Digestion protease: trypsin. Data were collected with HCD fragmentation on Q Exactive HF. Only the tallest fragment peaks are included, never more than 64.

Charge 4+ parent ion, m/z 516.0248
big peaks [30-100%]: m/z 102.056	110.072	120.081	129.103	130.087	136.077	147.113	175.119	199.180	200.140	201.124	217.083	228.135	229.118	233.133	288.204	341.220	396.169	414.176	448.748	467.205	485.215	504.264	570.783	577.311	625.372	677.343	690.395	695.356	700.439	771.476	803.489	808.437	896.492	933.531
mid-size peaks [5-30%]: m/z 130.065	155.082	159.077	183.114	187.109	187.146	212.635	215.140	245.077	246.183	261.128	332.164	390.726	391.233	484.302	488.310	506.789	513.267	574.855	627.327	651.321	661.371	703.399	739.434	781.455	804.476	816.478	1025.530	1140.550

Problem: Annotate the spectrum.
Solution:
y1 147.113
y2 246.183
y4 488.310
y5 625.372
y7 781.455
y7 2+ 391.233
y8 896.492
y8 2+ 448.748
y9 1025.530
y9 2+ 513.267
y10 1140.550
y10 2+ 570.783
y11 2+ 627.327
b3 414.176
b4 485.215
b6 695.356
b7 808.437
y1-H2O 129.103
y1-NH3 130.087
y9-H2O 2+ 504.264
b3-H2O 396.169
b4-H2O 467.205
b6-H2O 677.343
a1 102.056
int ID-CO 201.124
int DE-CO 217.083
int ID 229.118
int DE 245.077
Imm-H 110.072
Imm-F 120.081

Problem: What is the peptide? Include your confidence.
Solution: EFHAPLIIDEN[Deamidated]GVHELVK
Match probability: 99%
Runners-up: -

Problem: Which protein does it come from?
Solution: UDP-N-acetylhexosamine pyrophosphorylase (UAP1, Q16222), residues 502 to 519.